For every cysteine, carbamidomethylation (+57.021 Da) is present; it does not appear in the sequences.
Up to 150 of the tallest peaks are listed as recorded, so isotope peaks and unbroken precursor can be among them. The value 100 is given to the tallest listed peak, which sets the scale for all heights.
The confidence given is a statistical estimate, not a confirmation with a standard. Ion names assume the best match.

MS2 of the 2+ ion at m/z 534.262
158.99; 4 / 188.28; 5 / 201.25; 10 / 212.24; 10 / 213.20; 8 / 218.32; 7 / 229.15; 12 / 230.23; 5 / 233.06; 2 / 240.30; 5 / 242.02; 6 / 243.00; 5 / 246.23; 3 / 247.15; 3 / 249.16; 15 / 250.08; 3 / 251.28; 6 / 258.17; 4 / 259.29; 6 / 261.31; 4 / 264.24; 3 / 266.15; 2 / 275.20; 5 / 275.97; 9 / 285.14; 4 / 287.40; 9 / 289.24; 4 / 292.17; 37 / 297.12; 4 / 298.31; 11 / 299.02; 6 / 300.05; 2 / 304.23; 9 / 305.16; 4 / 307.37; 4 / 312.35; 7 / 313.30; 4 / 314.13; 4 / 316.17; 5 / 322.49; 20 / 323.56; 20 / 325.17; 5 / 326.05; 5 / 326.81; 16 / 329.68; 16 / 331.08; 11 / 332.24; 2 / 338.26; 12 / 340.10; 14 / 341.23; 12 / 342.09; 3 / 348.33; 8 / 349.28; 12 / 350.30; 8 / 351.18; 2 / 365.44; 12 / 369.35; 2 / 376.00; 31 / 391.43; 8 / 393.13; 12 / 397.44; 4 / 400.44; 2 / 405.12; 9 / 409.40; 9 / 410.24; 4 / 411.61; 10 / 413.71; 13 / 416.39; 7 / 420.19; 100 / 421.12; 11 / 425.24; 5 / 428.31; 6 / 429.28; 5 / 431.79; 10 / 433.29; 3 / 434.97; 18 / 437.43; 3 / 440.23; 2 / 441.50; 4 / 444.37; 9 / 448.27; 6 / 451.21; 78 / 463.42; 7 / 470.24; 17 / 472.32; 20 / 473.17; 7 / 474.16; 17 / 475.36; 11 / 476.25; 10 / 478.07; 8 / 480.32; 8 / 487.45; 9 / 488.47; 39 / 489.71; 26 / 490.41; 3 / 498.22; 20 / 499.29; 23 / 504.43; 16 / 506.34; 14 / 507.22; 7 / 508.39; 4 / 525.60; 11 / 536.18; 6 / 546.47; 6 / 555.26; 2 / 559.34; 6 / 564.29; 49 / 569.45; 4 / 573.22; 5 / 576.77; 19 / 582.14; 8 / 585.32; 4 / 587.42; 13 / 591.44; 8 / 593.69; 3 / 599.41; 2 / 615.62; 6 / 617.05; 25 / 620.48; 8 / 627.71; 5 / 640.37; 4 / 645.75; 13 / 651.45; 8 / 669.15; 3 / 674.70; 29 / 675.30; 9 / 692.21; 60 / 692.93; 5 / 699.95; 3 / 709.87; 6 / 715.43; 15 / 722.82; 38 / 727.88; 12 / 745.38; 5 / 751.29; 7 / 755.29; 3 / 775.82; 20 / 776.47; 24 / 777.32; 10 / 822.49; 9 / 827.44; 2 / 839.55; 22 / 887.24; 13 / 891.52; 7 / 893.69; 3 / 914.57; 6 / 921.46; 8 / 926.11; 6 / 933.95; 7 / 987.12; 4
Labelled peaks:
m/z 304.23: y2
m/z 451.21: y3
m/z 564.29: y4
m/z 692.21: y5
m/z 839.55: y6
m/z 420.19: y6^2
m/z 229.15: b2
m/z 376.00: b3
m/z 504.43: b4
m/z 599.41: b5-18
m/z 201.25: a2
m/z 348.33: a3
m/z 525.60: p-18^2
First choice: DLFQLM[Oxidation]ER [strong]
PTMs: oxidation on M6 | Explained intensity: 25% | Bonds covered: 5 of 7 | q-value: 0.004 | Protein match: Serine/threonine-protein kinase PTK2/STK2 (PTK2, P47116) | Protein's organism: Saccharomyces cerevisiae | Order taken from the database: D1-L2, E7-R8

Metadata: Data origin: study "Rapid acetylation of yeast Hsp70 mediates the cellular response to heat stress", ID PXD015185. The sample analysed here came from Saccharomyces cerevisiae. The proteins were cleaved with trypsin. Fragment tolerance: 0.5 m/z.